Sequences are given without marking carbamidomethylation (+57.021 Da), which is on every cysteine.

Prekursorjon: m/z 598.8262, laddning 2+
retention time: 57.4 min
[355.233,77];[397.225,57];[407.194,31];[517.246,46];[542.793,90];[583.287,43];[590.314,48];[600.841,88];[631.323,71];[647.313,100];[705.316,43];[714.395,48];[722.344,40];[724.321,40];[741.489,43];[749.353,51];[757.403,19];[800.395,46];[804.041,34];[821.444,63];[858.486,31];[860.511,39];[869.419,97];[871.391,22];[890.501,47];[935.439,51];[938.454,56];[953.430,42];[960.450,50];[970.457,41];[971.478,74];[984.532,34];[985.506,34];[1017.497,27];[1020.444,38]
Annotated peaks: p-NH3++ 590.314; y6-NH3 705.316; y6 722.344; y7 869.419; b8 890.501; y8-NH3 953.430; y8 970.457
Plausible peptides:
1. LITFNTSLCK 0.90
Formula: C53H89N13O16S; Intensity explained: 20%; Bonds covered: 4 of 9; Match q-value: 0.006; Protein match: Helix-turn-helix-domain containing protein, AraC type (Fjoh_3954, A5FCV9); Protein positions: 52-61; Protein's organism: Flavobacterium johnsoniae; Measured neutral mass: 1195.638 Da; Residues whose order the peaks leave open: N5-L8, C9-K10

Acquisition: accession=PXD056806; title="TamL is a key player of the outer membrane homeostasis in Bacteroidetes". The sample under study is from Flavobacterium johnsoniae. Sample conditions: medium: CYE medium. Peptides were produced with trypsin as the protease. The instrument was timsTOF Pro.